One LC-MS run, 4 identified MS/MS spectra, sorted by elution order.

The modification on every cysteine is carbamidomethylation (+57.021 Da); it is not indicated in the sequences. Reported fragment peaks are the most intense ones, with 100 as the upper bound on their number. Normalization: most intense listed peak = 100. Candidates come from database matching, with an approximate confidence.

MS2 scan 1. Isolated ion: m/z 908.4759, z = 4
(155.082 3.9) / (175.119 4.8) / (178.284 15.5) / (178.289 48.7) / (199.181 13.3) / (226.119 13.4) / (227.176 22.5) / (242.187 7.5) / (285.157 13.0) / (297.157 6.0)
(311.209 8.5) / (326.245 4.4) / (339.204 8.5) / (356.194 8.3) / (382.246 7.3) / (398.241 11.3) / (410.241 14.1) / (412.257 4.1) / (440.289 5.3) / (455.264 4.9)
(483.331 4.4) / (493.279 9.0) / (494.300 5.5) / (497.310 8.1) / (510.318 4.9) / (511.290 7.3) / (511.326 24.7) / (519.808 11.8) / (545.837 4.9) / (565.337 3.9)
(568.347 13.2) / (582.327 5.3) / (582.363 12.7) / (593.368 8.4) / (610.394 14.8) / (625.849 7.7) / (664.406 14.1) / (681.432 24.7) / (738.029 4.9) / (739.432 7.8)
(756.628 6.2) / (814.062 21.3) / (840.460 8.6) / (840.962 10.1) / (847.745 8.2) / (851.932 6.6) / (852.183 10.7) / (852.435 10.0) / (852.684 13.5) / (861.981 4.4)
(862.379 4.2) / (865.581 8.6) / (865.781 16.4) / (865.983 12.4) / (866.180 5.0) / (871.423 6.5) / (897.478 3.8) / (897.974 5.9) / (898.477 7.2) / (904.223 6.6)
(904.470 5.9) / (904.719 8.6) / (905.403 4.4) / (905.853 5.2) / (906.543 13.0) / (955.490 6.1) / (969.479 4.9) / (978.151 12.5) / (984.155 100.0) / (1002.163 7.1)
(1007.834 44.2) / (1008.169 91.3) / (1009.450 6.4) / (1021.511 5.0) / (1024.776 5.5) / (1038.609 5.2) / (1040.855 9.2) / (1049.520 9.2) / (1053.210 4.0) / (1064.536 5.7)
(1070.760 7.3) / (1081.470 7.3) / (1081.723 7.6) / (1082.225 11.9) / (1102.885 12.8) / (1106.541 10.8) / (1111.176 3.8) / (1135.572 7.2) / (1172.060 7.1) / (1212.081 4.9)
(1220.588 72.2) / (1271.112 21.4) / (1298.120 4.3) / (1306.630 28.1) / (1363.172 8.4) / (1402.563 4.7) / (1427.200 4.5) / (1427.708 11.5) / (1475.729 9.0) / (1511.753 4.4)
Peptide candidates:
* ILVNAVAPGAIATPMNGMDDSDVKPDAEPSIPLRR (confident, 99%)
Chemical formula: C156H260N44O51S2; Taxon: Escherichia coli; Observed mass: 3629.874 Da
Peak labels: [(175.119, "y1 +R"), (1038.609, "y9"), (519.808, "y9 2+"), (625.849, "y11 2+ +PD"), (739.432, "y13 2+ +VK"), (840.460, "y15 2+ +SD"), (897.974, "y16 2+ +D"), (955.490, "y17 2+ +D"), (1049.520, "y19 2+ +GM"), (1106.541, "y20 2+ +N"), (738.029, "y20 3+"), (1172.060, "y21 2+ +M"), (1220.588, "y22 2+ +P"), (814.062, "y22 3+"), (1271.112, "y23 2+ +T"), (847.745, "y23 3+"), (1306.630, "y24 2+ +A"), (871.423, "y24 3+"), (1363.172, "y25 2+ +I"), (1427.200, "y27 2+ +GA"), (1475.729, "y28 2+ +P"), (984.155, "y28 3+"), (1007.834, "y29 3+ +A"), (1040.855, "y30 3+ +V"), (1064.536, "y31 3+ +A"), (1135.572, "y33 3+ +VN"), (851.932, "y33 4+"), (227.176, "b2 +IL"), (326.245, "b3 +V"), (440.289, "b4 +N"), (511.326, "b5 +A"), (610.394, "b6 +V"), (681.432, "b7 +A"), (906.543, "b10 +PGA"), (511.290, "y9-NH3 2+"), (1212.081, "y22-NH3 2+"), (1298.120, "y24-NH3 2+"), (494.300, "b5-NH3"), (593.368, "b6-NH3"), (664.406, "b7-NH3"), (199.181, "a2"), (483.331, "a5"), (904.223, "precursor-NH3 4+"), (155.082, "internal PG"), (226.119, "internal APG"), (285.157, "internal VNA"), (297.157, "internal APGA"), (339.204, "internal AVAP"), (356.194, "internal NAVA"), (398.241, "internal LVNA"), (410.241, "internal PGAIA"), (840.962, "y15 2+ iso1"), (852.183, "y33 4+ iso1"), (852.435, "y33 4+ iso2"), (852.684, "y33 4+ iso3"), (898.477, "y16 2+ iso1"), (904.470, "precursor-NH3 4+ iso1"), (904.719, "precursor-NH3 4+ iso2"), (1008.169, "y29 3+ iso1"), (1427.708, "y27 2+ iso1")]

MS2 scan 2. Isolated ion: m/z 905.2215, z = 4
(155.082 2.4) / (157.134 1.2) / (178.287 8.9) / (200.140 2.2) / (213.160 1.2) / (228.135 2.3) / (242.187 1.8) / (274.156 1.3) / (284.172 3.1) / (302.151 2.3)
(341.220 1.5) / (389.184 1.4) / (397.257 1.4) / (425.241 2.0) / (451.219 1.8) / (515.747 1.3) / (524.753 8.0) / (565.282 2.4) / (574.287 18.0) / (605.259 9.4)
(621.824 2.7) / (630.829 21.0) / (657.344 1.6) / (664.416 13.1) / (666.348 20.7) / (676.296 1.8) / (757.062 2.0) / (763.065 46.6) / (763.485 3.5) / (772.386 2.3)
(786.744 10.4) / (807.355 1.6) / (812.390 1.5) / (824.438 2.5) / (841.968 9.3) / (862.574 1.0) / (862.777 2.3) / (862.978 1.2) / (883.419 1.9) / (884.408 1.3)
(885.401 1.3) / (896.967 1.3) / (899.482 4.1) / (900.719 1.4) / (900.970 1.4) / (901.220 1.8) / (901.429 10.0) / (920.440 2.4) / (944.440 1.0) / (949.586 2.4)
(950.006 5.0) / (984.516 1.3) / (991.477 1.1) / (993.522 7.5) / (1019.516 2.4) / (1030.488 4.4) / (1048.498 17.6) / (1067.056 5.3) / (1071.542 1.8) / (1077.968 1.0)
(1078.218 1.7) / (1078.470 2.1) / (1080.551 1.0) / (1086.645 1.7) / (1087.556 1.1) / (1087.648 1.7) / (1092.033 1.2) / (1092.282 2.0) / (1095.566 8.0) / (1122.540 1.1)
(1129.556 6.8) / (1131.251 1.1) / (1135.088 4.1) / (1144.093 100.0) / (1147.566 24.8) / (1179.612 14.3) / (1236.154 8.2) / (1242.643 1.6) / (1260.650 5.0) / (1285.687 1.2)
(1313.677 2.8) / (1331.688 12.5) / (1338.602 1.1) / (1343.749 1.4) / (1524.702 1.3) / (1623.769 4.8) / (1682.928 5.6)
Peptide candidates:
* QVLTSQDEFVIAPGFSTDPLEEQHSVVPGLLHK (confident, 99%)
Chemical formula: C163H253N41O52; Taxon: Escherichia coli; Observed mass: 3616.857 Da
Peak labels: [(284.172, "y2 +HK"), (397.257, "y3 +L"), (664.416, "y6 +PGL"), (763.485, "y7 +V"), (949.586, "y9 +SV"), (1086.645, "y10 +H"), (1343.749, "y12 +EQ"), (1682.928, "y15 +PLE"), (841.968, "y15 2+"), (899.482, "y16 2+ +D"), (950.006, "y17 2+ +T"), (993.522, "y18 2+ +S"), (1067.056, "y19 2+ +F"), (1095.566, "y20 2+ +G"), (1144.093, "y21 2+ +P"), (763.065, "y21 3+"), (1179.612, "y22 2+ +A"), (786.744, "y22 3+"), (1236.154, "y23 2+ +I"), (824.438, "y23 3+"), (1285.687, "y24 2+ +V"), (228.135, "b2 +QV"), (341.220, "b3 +L"), (772.386, "b7"), (901.429, "b8 +E"), (1048.498, "b9 +F"), (1147.566, "b10 +V"), (1260.650, "b11 +I"), (1331.688, "b12 +A"), (984.516, "y18-H2O 2+"), (1135.088, "y21-H2O 2+"), (425.241, "b4-NH3"), (883.419, "b8-H2O"), (884.408, "b8-NH3"), (1030.488, "b9-H2O"), (1129.556, "b10-H2O"), (1242.643, "b11-H2O"), (1313.677, "b12-H2O"), (200.140, "a2"), (900.719, "precursor-H2O 4+"), (900.970, "precursor-NH3 4+"), (155.082, "internal PG"), (213.160, "internal VL"), (302.151, "internal PGF"), (389.184, "internal PGFS"), (605.259, "internal PGFSTD"), (901.220, "precursor-NH3 4+ iso1"), (1087.648, "y10 iso1")]

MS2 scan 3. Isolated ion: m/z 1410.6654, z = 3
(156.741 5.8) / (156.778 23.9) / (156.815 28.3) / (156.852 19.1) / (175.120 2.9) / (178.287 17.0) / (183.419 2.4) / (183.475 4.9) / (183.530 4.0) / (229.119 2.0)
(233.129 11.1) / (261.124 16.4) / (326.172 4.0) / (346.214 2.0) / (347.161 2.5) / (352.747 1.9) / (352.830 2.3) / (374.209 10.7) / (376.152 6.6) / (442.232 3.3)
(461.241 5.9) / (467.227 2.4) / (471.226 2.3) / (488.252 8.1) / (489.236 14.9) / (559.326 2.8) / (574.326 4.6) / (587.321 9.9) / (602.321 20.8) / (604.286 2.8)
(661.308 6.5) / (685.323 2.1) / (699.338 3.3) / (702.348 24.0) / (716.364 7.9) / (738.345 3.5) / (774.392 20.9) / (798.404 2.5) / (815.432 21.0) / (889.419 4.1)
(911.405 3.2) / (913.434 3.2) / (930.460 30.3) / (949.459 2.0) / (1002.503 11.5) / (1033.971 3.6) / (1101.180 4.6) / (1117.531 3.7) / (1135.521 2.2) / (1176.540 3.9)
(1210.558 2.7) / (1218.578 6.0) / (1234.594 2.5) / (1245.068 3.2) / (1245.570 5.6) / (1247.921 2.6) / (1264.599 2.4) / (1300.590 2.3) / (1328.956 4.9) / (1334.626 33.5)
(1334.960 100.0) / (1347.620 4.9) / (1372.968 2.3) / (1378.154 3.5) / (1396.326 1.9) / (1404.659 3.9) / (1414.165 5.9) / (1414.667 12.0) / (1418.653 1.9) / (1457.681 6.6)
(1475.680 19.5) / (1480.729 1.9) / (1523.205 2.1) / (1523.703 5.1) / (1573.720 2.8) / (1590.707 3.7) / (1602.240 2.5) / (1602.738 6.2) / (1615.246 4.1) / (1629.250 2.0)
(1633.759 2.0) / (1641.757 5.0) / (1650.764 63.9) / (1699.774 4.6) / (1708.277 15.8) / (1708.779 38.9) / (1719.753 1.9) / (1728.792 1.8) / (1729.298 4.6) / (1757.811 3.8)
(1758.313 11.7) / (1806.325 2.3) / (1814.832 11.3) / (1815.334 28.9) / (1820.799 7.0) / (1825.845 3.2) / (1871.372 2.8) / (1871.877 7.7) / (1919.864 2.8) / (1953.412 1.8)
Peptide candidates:
* LDPYINVDPGTMSPIQHGEVFVTEDGAETDLDLGHYER (confident, 99%)
Chemical formula: C185H277N47O65S; Taxon: Escherichia coli; Observed mass: 4228.974 Da
Peak labels: [(175.120, "y1 +R"), (467.227, "y3 +YE"), (604.286, "y4 +H"), (661.308, "y5 +G"), (774.392, "y6 +L"), (889.419, "y7 +D"), (1002.503, "y8 +L"), (1117.531, "y9 +D"), (1218.578, "y10 +T"), (1347.620, "y11 +E"), (1418.653, "y12 +A"), (1475.680, "y13 +G"), (738.345, "y13 2+"), (1590.707, "y14 +D"), (1719.753, "y15 +E"), (1820.799, "y16 +T"), (1919.864, "y17 +V"), (1033.971, "y18 2+ +F"), (1176.540, "y21 2+ +GEV"), (1245.068, "y22 2+ +H"), (1414.165, "y25 2+ +PIQ"), (1457.681, "y26 2+ +S"), (1523.205, "y27 2+ +M"), (1573.720, "y28 2+ +T"), (1602.240, "y29 2+ +G"), (1650.764, "y30 2+ +P"), (1708.277, "y31 2+ +D"), (1757.811, "y32 2+ +V"), (1814.832, "y33 2+ +N"), (1871.372, "y34 2+ +I"), (1334.626, "y36 3+ +PY"), (1372.968, "y37 3+ +D"), (229.119, "b2 +LD"), (326.172, "b3 +P"), (489.236, "b4 +Y"), (602.321, "b5 +I"), (716.364, "b6 +N"), (815.432, "b7 +V"), (930.460, "b8 +D"), (1378.154, "b25 2+"), (1728.792, "b32 2+"), (1300.590, "y23-NH3 2+"), (1641.757, "y30-H2O 2+"), (1699.774, "y31-NH3 2+"), (1806.325, "y33-NH3 2+"), (471.226, "b4-H2O"), (699.338, "b6-NH3"), (798.404, "b7-NH3"), (913.434, "b8-NH3"), (461.241, "a4"), (574.326, "a5"), (1404.659, "precursor-H2O 3+"), (233.129, "internal PY-CO"), (261.124, "internal PY"), (346.214, "internal VFV"), (374.209, "internal PYI"), (376.152, "internal DPY"), (442.232, "internal INVD"), (488.252, "internal PYIN"), (587.321, "internal PYINV"), (702.348, "internal PYINVD"), (1245.570, "y22 2+ iso1"), (1334.960, "y36 3+ iso1"), (1414.667, "y25 2+ iso1"), (1523.703, "y27 2+ iso1"), (1602.738, "y29 2+ iso1"), (1708.779, "y31 2+ iso1"), (1729.298, "b32 2+ iso1"), (1758.313, "y32 2+ iso1"), (1815.334, "y33 2+ iso1"), (1871.877, "y34 2+ iso1")]

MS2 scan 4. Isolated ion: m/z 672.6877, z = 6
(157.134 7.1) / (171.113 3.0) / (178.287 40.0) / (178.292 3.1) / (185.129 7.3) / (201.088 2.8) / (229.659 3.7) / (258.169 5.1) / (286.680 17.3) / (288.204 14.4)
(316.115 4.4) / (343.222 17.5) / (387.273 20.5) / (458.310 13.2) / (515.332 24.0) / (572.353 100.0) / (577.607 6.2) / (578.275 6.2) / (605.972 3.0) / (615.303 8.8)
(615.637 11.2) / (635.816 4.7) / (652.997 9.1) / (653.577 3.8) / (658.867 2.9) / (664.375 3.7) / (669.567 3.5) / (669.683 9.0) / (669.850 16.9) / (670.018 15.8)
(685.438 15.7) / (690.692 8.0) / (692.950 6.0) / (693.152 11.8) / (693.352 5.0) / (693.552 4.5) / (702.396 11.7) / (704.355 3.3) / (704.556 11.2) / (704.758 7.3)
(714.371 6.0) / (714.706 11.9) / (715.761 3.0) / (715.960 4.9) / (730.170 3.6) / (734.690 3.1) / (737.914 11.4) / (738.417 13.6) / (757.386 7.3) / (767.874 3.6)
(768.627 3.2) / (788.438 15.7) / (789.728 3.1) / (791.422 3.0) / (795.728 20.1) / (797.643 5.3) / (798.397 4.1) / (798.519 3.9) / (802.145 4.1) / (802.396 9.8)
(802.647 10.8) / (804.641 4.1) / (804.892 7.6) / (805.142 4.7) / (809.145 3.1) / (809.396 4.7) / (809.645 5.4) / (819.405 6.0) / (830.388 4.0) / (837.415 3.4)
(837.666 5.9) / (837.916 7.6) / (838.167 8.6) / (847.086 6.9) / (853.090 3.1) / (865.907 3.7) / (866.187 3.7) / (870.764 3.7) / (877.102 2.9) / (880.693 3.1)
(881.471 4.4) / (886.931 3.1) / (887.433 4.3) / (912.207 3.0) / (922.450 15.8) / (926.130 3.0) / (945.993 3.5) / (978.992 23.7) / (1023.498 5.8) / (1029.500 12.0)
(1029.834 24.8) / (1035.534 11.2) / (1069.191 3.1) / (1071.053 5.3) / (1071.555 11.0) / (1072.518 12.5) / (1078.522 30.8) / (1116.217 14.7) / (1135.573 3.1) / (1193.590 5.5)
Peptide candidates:
* LAFENPLSHHFAHNDLLLAEDATAFSHSFLLGGAVLR (confident, 99%)
Chemical formula: C185H276N50O52; Taxon: Escherichia coli; Observed mass: 4030.083 Da
Peak labels: [(288.204, "y2 +LR"), (387.273, "y3 +V"), (458.310, "y4 +A"), (229.659, "y4 2+"), (515.332, "y5 +G"), (258.169, "y5 2+"), (572.353, "y6 +G"), (286.680, "y6 2+"), (685.438, "y7 +L"), (343.222, "y7 2+"), (798.519, "y8 +L"), (702.396, "y13 2+"), (737.914, "y14 2+ +A"), (788.438, "y15 2+ +T"), (881.471, "y17 2+ +DA"), (945.993, "y18 2+ +E"), (185.129, "b2 +LA"), (865.907, "b15 2+"), (577.607, "b15 3+"), (922.450, "b16 2+ +L"), (615.303, "b16 3+"), (978.992, "b17 2+ +L"), (652.997, "b17 3+"), (1035.534, "b18 2+ +L"), (690.692, "b18 3+"), (1071.053, "b19 2+ +A"), (714.371, "b19 3+"), (1135.573, "b20 2+ +E"), (757.386, "b20 3+"), (795.728, "b21 3+ +D"), (819.405, "b22 3+ +A"), (853.090, "b23 3+ +T"), (1029.500, "b28 3+"), (1078.522, "b29 3+ +F"), (1116.217, "b30 3+ +L"), (157.134, "a2"), (669.683, "precursor-H2O 6+"), (669.850, "precursor-NH3 6+"), (171.113, "internal LG"), (201.088, "internal AE"), (316.115, "internal AED"), (615.637, "b16 3+ iso1"), (670.018, "precursor-NH3 6+ iso1"), (714.706, "b19 3+ iso1"), (738.417, "y14 2+ iso1"), (1029.834, "b28 3+ iso1"), (1071.555, "b19 2+ iso1")]

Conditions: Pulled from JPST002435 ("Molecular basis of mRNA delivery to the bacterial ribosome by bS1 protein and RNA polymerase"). Organism of origin: Escherichia coli. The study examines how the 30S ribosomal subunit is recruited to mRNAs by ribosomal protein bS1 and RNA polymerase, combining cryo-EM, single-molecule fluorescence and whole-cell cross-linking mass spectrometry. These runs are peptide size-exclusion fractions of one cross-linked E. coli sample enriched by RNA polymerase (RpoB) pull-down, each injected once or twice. Sample conditions: fraction: peptide SEC fraction 5. Protein digestion was performed with trypsin. Acquired on Orbitrap Fusion Lumos with HCD.